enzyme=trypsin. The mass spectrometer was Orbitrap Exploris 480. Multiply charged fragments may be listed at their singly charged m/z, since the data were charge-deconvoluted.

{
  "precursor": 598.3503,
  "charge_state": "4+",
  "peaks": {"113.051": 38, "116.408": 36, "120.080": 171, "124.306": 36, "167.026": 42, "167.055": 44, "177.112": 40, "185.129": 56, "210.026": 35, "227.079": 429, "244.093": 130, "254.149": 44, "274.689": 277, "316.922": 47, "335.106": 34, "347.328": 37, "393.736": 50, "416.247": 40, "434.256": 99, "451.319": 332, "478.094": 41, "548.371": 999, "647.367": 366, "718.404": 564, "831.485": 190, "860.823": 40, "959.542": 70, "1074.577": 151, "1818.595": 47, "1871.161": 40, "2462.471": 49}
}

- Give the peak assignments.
  451.319 y1
548.371 y2
274.689 y2++
434.256 b1
647.367 b3
718.404 b4
831.485 b5
959.542 b6
1074.577 b7
185.129 int. AL
244.093 int. QD

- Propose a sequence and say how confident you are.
  (tmtpro)-EVNALQDLGTALEALPK(tmtpro) [near certain, 99%]

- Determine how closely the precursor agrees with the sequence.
  The calculated m/z equals 598.3501; accordingly, the error equals +0.3 ppm.

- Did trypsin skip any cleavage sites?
  No missed cleavages.

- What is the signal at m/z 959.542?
  The ion b6 accounts for m/z 959.542: the first 6 residues (EVNALQ), charge 1+.